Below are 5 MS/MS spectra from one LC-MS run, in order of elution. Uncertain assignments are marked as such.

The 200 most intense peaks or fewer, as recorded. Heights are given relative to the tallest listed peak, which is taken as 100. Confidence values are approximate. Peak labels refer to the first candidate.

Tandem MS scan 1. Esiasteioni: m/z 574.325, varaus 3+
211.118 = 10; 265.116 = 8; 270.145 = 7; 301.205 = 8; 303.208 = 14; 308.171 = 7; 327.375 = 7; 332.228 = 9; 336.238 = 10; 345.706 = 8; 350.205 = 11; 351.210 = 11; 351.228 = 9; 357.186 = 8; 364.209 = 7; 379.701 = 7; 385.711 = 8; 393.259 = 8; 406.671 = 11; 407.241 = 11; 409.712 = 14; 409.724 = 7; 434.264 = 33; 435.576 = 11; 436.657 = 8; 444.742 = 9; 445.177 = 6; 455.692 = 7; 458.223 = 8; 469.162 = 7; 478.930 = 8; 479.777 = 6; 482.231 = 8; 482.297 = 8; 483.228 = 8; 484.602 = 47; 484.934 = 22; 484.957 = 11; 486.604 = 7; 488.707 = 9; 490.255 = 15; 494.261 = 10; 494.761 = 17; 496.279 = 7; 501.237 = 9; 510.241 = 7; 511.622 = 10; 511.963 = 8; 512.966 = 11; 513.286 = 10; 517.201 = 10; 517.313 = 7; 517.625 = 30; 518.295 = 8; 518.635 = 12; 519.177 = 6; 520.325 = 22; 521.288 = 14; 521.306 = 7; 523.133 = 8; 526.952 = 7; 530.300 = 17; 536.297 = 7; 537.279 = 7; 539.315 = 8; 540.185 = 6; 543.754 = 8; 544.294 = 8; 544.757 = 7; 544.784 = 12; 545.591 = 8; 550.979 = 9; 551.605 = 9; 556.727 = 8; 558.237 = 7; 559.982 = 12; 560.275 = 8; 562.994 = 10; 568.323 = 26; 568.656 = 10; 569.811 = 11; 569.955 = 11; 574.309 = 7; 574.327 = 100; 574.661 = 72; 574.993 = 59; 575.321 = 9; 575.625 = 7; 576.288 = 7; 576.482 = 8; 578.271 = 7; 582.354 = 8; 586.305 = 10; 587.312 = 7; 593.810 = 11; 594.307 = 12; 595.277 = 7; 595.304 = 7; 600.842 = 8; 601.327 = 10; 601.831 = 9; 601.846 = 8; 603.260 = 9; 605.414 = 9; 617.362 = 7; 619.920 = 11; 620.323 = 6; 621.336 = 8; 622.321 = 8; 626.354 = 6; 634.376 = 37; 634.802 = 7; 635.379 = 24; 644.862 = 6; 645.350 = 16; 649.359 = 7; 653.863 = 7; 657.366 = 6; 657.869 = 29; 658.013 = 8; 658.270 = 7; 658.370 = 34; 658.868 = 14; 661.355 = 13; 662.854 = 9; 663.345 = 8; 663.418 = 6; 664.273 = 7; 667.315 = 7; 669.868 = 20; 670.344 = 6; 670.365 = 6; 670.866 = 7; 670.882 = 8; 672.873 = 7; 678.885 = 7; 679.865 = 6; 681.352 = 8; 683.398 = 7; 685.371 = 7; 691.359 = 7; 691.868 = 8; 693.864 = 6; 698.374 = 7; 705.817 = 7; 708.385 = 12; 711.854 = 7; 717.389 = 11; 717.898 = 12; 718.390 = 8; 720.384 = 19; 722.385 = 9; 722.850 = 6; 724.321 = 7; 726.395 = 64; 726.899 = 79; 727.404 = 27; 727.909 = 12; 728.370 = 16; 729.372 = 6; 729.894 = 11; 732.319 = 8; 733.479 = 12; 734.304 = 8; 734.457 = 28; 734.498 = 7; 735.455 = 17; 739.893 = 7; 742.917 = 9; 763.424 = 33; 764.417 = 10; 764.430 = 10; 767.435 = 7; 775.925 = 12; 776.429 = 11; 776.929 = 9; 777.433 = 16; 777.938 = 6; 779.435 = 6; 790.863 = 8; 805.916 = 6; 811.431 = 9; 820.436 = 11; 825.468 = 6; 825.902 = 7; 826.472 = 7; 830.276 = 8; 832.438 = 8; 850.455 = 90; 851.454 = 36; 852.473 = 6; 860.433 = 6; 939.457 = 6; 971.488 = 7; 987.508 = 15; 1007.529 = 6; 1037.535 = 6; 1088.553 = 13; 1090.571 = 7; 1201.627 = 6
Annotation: nothing assigned
Peptide candidates: unknown

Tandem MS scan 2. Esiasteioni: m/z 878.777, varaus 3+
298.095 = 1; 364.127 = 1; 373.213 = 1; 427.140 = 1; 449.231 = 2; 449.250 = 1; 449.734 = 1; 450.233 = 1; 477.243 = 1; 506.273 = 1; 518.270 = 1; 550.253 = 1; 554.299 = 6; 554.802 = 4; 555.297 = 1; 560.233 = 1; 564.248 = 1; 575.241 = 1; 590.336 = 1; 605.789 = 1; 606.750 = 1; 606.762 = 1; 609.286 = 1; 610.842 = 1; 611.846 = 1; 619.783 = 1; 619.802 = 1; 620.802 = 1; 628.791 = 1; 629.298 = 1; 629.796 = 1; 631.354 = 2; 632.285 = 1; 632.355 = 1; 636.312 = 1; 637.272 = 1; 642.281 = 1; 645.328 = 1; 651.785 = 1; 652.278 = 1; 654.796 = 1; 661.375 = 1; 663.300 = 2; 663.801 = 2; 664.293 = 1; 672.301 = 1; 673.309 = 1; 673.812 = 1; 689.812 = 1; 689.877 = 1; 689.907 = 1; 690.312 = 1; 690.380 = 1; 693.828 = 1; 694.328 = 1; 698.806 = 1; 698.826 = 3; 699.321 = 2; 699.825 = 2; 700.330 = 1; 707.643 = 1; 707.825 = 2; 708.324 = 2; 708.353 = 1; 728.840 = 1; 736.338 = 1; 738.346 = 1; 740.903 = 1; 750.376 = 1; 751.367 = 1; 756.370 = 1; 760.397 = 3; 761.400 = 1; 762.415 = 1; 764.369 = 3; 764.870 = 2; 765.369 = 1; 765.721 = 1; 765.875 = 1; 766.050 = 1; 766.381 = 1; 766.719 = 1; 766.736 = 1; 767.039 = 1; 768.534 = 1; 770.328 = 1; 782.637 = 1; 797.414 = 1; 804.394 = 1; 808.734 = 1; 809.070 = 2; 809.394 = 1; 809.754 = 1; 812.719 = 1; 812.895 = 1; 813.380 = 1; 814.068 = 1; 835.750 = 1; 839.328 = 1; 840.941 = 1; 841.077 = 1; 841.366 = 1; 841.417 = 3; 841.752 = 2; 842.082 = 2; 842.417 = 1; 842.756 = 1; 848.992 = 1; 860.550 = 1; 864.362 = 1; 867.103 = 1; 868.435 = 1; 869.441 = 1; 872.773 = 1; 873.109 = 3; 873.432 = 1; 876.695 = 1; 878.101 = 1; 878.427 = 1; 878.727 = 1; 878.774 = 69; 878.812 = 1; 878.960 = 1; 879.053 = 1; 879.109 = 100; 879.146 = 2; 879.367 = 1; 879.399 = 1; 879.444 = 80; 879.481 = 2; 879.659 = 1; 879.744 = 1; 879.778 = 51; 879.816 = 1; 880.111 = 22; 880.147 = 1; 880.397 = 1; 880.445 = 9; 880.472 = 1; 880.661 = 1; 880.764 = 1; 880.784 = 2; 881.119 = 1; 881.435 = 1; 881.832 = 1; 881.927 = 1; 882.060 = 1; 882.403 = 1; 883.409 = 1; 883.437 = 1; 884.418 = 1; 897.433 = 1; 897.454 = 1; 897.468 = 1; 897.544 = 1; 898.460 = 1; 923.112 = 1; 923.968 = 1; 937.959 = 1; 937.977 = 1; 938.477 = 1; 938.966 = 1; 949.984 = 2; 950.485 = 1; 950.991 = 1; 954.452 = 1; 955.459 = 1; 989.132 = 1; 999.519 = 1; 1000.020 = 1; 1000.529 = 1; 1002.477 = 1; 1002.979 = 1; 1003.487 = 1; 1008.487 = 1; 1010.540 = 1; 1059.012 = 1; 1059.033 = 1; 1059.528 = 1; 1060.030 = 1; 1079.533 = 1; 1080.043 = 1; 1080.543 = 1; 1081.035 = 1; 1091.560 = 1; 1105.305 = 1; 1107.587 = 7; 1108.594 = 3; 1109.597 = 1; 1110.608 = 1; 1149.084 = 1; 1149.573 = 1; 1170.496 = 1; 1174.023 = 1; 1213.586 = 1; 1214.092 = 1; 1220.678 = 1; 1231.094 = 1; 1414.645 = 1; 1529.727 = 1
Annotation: 631.35 = y6, 760.40 = y7 +E, 897.43 = y8 +H, 449.23 = y8++, 1010.54 = y9 +I, 1107.59 = y10 +P, 554.30 = y10++, 1220.68 = y11 +L, 610.84 = y11++, 689.88 = y13++ +SA, 797.41 = y15++ +NT, 840.94 = y16++ +S, 949.98 = y18++ +FA, 999.52 = y19++ +V, 1079.53 = y20++ +C[Carbamidomethyl], 841.08 = y23+++ +PEH, 477.24 = b4, 637.27 = b5 +C[Carbamidomethyl], 736.34 = b6 +V, 883.41 = b7 +F, 954.45 = b8 +A, 628.79 = b11++ +SNT, 672.30 = b12++ +S, 1414.65 = b13 +A, 707.83 = b13++, 764.37 = b14++ +L, 812.90 = b15++ +P, 869.44 = b16++ +I, 937.98 = b17++ +H, 1002.48 = b18++ +E, 1059.03 = b19++ +I, 619.78 = b11-H2O++, 663.30 = b12-H2O++, 698.83 = b13-H2O++, 804.39 = b15-NH3++, 449.25 = a4, 609.29 = a5, 708.35 = a6, 872.77 = precursor-H2O+++, 873.11 = precursor-NH3+++, 878.77 = precursor+++, 298.10 = internal HC[Carbamidomethyl], 427.14 = internal EHC[Carbamidomethyl], 770.33 = internal PEHC[Carbamidomethyl]VF, 449.73 = y8++ isotope, 450.23 = y8++ 2nd isotope, 554.80 = y10++ isotope, 629.30 = b11++ isotope, 629.80 = b11++ 2nd isotope, 632.36 = y6 isotope, 663.80 = b12-H2O++ isotope, 690.38 = y13++ isotope, 699.32 = b13-H2O++ isotope, 699.83 = b13-H2O++ 2nd isotope, 700.33 = b13-H2O++ 3rd isotope, 708.32 = b13++ isotope, 761.40 = y7 isotope, 764.87 = b14++ isotope, 765.37 = b14++ 2nd isotope, 765.88 = b14++ 3rd isotope, 841.42 = y23+++ isotope, 841.75 = y23+++ 2nd isotope, 842.08 = y23+++ 3rd isotope, 938.48 = b17++ isotope, 950.49 = y18++ isotope, 950.99 = y18++ 2nd isotope, 955.46 = b8 isotope, 1000.02 = y19++ isotope, 1000.53 = y19++ 2nd isotope, 1002.98 = b18++ isotope, 1059.53 = b19++ isotope, 1060.03 = b19++ 2nd isotope, 1080.04 = y20++ isotope, 1080.54 = y20++ 2nd isotope, 1108.59 = y10 isotope, 1109.60 = y10 2nd isotope, 1110.61 = y10 3rd isotope
Peptide candidates:
1. IPEHC[Carbamidomethyl]VFASNTSALPIHEIAANS[Formyl]K	probable, 85%
Monoisotopic mass: 2633.2908 Da

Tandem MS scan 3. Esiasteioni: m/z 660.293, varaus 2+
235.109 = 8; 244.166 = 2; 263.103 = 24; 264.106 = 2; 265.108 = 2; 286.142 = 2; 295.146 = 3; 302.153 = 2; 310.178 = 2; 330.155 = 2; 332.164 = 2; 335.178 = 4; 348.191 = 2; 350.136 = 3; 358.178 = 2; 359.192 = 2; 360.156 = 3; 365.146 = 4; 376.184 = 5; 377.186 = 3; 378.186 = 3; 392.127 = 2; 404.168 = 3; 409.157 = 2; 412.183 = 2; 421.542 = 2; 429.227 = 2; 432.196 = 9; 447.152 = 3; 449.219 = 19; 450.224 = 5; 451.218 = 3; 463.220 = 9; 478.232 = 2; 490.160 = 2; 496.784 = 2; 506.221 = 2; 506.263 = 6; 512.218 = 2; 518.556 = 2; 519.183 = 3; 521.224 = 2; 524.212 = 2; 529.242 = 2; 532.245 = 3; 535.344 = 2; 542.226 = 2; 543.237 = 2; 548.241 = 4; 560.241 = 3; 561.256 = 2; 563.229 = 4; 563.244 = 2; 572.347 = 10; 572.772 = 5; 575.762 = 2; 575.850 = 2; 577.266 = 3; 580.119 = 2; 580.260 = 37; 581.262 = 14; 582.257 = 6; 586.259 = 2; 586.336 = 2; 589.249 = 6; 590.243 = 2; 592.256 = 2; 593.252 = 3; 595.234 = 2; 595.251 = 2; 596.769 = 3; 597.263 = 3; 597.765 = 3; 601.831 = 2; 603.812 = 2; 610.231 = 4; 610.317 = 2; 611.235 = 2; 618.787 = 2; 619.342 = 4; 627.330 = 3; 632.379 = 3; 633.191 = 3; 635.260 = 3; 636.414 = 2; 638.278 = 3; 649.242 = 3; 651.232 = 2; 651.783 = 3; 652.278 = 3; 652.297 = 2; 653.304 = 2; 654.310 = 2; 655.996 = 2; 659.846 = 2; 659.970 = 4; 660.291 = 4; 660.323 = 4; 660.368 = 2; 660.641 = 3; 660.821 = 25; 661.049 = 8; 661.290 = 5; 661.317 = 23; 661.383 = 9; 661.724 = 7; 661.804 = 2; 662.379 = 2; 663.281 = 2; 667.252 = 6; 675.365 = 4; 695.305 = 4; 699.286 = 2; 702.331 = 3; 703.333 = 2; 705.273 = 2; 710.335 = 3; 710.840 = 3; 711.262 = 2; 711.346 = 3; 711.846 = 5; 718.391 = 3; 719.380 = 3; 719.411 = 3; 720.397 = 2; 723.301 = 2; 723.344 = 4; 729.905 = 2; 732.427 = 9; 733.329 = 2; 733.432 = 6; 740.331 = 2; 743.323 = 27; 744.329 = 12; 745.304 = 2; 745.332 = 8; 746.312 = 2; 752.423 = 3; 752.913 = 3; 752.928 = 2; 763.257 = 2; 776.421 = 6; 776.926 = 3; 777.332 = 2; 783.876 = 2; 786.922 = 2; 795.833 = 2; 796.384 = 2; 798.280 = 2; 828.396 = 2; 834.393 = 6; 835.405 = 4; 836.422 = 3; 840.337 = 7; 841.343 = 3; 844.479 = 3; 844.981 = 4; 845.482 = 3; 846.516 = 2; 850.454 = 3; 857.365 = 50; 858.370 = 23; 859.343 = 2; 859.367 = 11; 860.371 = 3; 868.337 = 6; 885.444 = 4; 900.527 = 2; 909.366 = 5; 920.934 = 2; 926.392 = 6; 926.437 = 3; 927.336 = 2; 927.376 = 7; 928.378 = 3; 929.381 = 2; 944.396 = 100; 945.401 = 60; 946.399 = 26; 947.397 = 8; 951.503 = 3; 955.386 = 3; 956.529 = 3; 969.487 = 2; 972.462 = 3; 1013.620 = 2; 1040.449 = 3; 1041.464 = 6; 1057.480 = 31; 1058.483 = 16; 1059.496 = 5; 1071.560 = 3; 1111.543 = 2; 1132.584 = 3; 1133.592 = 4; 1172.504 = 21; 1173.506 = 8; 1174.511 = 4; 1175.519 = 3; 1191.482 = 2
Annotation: 335.18 = y3 +GMK, 449.22 = y4 +N, 580.26 = y5 +M, 743.32 = y6 +Y, 857.37 = y7 +N, 944.40 = y8 +S, 1057.48 = y9 +I, 529.24 = y9++, 1172.50 = y10 +D, 263.10 = b2 +FD, 376.18 = b3 +I, 463.22 = b4 +S, 577.27 = b5 +N, 740.33 = b6 +Y, 432.20 = y4-NH3, 563.23 = y5-NH3, 840.34 = y7-NH3, 926.39 = y8-H2O, 927.38 = y8-NH3, 1040.45 = y9-NH3, 358.18 = b3-H2O, 560.24 = b5-NH3, 723.30 = b6-NH3, 235.11 = a2, 348.19 = a3, 651.78 = precursor-NH3++, 660.29 = precursor++, 365.15 = internal SNY, 409.16 = internal NYM, 478.23 = internal ISNY, 264.11 = b2 isotope, 377.19 = b3 isotope, 450.22 = y4 isotope, 581.26 = y5 isotope, 744.33 = y6 isotope, 745.33 = y6 2nd isotope, 841.34 = y7-NH3 isotope, 858.37 = y7 isotope, 859.37 = y7 2nd isotope, 860.37 = y7 3rd isotope, 928.38 = y8-NH3 isotope, 929.38 = y8-NH3 2nd isotope, 945.40 = y8 isotope, 946.40 = y8 2nd isotope, 947.40 = y8 3rd isotope, 1058.48 = y9 isotope, 1059.50 = y9 2nd isotope, 1173.51 = y10 isotope, 1174.51 = y10 2nd isotope, 1175.52 = y10 3rd isotope
Peptide candidates:
1. FDISNYMNGMK	favoured, 75%

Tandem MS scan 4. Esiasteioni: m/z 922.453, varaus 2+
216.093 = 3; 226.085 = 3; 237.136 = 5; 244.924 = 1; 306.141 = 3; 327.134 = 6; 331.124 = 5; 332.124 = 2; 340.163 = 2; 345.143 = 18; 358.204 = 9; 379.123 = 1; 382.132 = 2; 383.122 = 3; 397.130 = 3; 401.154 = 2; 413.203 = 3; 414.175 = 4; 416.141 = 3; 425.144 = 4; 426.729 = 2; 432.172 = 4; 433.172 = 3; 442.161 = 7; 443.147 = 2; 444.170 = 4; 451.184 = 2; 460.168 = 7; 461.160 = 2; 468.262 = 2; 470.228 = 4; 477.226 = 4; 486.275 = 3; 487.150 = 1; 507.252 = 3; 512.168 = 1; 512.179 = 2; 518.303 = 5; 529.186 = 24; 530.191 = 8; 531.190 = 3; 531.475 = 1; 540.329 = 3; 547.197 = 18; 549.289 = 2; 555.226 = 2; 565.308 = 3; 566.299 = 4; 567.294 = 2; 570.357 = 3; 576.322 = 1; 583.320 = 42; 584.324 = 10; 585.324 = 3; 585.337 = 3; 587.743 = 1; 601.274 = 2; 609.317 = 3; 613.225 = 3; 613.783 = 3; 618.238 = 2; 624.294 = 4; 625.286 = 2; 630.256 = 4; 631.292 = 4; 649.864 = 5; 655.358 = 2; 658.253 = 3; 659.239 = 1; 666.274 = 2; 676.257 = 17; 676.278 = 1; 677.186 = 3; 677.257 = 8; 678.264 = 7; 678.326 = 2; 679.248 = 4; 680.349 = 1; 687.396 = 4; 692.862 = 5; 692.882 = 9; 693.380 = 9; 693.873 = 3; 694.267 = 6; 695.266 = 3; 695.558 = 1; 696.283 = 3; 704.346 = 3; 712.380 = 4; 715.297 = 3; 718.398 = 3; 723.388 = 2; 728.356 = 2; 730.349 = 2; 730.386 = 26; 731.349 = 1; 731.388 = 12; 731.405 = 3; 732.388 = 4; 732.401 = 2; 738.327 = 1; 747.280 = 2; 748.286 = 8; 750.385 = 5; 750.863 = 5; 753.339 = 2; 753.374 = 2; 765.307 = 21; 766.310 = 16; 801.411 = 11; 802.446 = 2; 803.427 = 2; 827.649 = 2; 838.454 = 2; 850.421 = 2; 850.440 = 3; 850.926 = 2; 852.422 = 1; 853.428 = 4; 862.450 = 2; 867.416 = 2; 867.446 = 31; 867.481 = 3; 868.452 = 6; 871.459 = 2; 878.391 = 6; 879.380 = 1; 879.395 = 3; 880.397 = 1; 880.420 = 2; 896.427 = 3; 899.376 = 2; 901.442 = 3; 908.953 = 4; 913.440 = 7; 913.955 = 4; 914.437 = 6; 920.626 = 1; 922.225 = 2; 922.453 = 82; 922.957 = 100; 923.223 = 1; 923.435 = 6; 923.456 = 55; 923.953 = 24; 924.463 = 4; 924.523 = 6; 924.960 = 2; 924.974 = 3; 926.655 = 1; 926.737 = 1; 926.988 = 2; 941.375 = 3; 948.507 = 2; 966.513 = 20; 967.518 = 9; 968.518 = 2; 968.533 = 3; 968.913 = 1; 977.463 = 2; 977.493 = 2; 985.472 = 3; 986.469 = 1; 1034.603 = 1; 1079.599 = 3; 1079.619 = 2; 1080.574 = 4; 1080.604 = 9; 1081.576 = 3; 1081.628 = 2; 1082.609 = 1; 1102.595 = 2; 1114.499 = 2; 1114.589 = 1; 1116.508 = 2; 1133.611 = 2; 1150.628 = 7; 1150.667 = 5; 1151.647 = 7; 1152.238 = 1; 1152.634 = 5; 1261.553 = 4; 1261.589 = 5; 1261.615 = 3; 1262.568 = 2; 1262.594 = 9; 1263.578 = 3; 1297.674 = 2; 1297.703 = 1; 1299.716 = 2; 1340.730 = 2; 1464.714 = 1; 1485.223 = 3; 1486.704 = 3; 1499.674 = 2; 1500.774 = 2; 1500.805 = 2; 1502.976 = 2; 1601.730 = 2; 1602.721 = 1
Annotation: 358.20 = y3 +NPK, 486.28 = y4 +Q, 583.32 = y5 +P, 730.39 = y6 +F, 867.45 = y7 +H, 966.51 = y8 +V, 1079.60 = y9 +I, 1150.63 = y10 +A, 1297.70 = y11 +F, 692.88 = y12++ +S, 750.39 = y13++ +D, 345.14 = b3 +[Formyl]-TNT, 460.17 = b4 +D, 547.20 = b5 +S, 694.27 = b6 +F, 765.31 = b7 +A, 878.39 = b8 +I, 977.46 = b9 +V, 1114.50 = b10 +H, 1261.59 = b11 +F, 631.29 = b11++, 1486.70 = b13 +PQ, 566.30 = y5-NH3, 850.42 = y7-NH3, 1133.61 = y10-NH3, 226.09 = b2-H2O, 327.13 = b3-H2O, 442.16 = b4-H2O, 443.15 = b4-NH3, 529.19 = b5-H2O, 676.26 = b6-H2O, 747.28 = b7-H2O, 748.29 = b7-NH3, 432.17 = a4, 666.27 = a6, 913.44 = precursor-H2O++, 913.96 = precursor-NH3++, 922.45 = precursor++, 237.14 = internal VH, 331.12 = internal NTD, 340.16 = internal PQN, 451.18 = internal TDSF, 332.12 = internal NTD isotope, 530.19 = b5-H2O isotope, 531.19 = b5-H2O 2nd isotope, 584.32 = y5 isotope, 585.32 = y5 2nd isotope, 677.26 = b6-H2O isotope, 678.26 = b6-H2O 2nd isotope, 693.38 = y12++ isotope, 695.27 = b6 isotope, 731.39 = y6 isotope, 732.39 = y6 2nd isotope, 766.31 = b7 isotope, 868.45 = y7 isotope, 879.40 = b8 isotope, 880.40 = b8 2nd isotope, 922.96 = precursor++ isotope, 923.46 = precursor++ 2nd isotope, 923.95 = precursor++ 3rd isotope, 967.52 = y8 isotope, 968.52 = y8 2nd isotope
Peptide candidates:
1. [Formyl]-TNTDSFAIVHFPQNPK	probable, 85%
Monoisotopic mass: 1842.8901 Da

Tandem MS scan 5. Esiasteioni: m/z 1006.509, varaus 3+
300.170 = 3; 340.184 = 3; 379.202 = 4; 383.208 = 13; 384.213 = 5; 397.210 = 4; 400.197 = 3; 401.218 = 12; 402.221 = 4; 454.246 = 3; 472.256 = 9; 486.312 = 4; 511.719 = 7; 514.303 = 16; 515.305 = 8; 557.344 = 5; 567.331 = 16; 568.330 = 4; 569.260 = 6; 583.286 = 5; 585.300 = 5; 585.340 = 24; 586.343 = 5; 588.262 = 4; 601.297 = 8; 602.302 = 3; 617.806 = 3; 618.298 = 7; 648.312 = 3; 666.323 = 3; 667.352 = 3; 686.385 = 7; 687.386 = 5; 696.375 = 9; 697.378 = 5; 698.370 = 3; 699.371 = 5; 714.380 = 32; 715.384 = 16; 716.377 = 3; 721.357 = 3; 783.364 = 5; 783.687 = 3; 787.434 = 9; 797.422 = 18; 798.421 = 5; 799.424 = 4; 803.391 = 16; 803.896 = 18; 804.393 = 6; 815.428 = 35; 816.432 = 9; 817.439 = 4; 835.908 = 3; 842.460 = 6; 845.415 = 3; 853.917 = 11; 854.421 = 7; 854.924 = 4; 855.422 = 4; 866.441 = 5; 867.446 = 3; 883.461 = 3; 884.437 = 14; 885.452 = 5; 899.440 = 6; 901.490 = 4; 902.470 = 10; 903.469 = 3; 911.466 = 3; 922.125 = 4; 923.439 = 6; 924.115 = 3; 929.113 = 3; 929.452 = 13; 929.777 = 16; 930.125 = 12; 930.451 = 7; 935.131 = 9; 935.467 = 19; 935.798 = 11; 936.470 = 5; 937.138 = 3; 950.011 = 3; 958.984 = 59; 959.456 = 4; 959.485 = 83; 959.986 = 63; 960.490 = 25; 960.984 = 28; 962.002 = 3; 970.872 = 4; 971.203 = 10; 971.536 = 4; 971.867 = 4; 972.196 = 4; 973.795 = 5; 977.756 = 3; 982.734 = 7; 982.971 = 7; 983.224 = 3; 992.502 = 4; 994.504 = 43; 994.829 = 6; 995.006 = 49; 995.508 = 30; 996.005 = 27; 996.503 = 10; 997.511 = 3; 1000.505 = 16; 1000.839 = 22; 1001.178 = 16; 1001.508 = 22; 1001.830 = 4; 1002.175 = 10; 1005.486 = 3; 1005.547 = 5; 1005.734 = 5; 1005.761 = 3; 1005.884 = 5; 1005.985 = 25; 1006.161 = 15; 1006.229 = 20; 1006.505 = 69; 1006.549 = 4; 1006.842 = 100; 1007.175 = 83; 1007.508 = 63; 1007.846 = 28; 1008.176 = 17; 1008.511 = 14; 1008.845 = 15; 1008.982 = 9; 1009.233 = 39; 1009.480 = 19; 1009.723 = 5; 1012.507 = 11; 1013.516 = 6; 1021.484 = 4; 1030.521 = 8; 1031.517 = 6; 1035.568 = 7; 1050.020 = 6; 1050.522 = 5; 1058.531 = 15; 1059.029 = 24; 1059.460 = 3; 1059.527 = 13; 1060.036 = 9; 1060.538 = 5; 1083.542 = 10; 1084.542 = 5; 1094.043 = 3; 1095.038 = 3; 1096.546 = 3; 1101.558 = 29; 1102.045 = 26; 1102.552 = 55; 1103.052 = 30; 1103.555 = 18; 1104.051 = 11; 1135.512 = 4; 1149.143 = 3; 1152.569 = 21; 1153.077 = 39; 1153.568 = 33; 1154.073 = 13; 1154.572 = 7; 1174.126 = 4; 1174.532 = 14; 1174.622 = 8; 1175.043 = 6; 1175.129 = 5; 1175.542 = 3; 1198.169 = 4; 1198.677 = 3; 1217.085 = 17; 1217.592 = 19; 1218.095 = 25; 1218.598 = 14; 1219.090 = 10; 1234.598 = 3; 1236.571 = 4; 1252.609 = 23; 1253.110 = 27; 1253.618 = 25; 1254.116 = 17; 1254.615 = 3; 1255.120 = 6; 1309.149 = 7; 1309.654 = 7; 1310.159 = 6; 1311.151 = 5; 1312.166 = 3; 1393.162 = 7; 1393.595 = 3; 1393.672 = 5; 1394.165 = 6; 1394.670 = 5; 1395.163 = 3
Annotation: 379.20 = y3 +MTK, 721.36 = y6 +DNI, 1021.48 = y8 +HY, 803.39 = y13++, 853.92 = y14++ +T, 958.98 = y16++ +PL, 994.50 = y17++ +A, 1058.53 = y18++ +Q, 1102.05 = y19++ +S, 1152.57 = y20++ +T, 1217.09 = y21++ +E, 1252.61 = y22++ +A, 1309.15 = y23++ +L, 935.13 = y24+++ +W, 401.22 = b3 +LTW, 514.30 = b4 +L, 585.34 = b5 +A, 714.38 = b6 +E, 815.43 = b7 +T, 902.47 = b8 +S, 1030.52 = b9 +Q, 1101.56 = b10 +A, 1050.02 = y18-NH3++, 383.21 = b3-H2O, 567.33 = b5-H2O, 696.38 = b6-H2O, 797.42 = b7-H2O, 1012.51 = b9-H2O, 1083.54 = b10-H2O, 1059.03 = b19-NH3++, 557.34 = a5, 686.39 = a6, 787.43 = a7, 1000.51 = precursor-H2O+++, 1006.51 = precursor+++, 300.17 = internal WL, 472.26 = internal TWLA, 588.26 = internal C[Propionamide]IHY, 384.21 = b3-H2O isotope, 402.22 = b3 isotope, 515.31 = b4 isotope, 568.33 = b5-H2O isotope, 586.34 = b5 isotope, 687.39 = a6 isotope, 697.38 = b6-H2O isotope, 715.38 = b6 isotope, 798.42 = b7-H2O isotope, 799.42 = b7-H2O 2nd isotope, 803.90 = y13++ isotope, 804.39 = y13++ 2nd isotope, 816.43 = b7 isotope, 817.44 = b7 2nd isotope, 854.42 = y14++ isotope, 854.92 = y14++ 2nd isotope, 855.42 = y14++ 3rd isotope, 903.47 = b8 isotope, 935.47 = y24+++ isotope, 935.80 = y24+++ 2nd isotope, 959.49 = y16++ isotope, 959.99 = y16++ 2nd isotope, 960.49 = y16++ 3rd isotope, 995.01 = y17++ isotope, 995.51 = y17++ 2nd isotope, 996.01 = y17++ 3rd isotope, 1000.84 = precursor-H2O+++ isotope, 1001.18 = precursor-H2O+++ 2nd isotope, 1001.51 = precursor-H2O+++ 3rd isotope, 1006.84 = precursor+++ isotope, 1007.18 = precursor+++ 2nd isotope, 1007.51 = precursor+++ 3rd isotope, 1013.52 = b9-H2O isotope, 1031.52 = b9 isotope, 1050.52 = y18-NH3++ isotope, 1059.53 = b19-NH3++ isotope, 1060.04 = b19-NH3++ 2nd isotope, 1060.54 = b19-NH3++ 3rd isotope, 1084.54 = b10-H2O isotope, 1102.55 = y19++ isotope, 1103.05 = y19++ 2nd isotope, 1103.56 = y19++ 3rd isotope, 1153.08 = y20++ isotope, 1153.57 = y20++ 2nd isotope, 1154.07 = y20++ 3rd isotope, 1217.59 = y21++ isotope, 1218.10 = y21++ 2nd isotope, 1218.60 = y21++ 3rd isotope, 1253.11 = y22++ isotope, 1253.62 = y22++ 2nd isotope, 1254.12 = y22++ 3rd isotope, 1309.65 = y23++ isotope, 1310.16 = y23++ 2nd isotope
Peptide candidates:
1. LTWLAETSQAPLTPVTC[Propionamide]IHYDNIMTK	favoured, 70%

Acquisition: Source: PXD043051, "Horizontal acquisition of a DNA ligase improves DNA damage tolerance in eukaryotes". The sample under study is from Adineta vaga. Sample details: material: whole animal soluble protein extract. The protease used was trypsin. The peptides were measured on timsTOF Pro.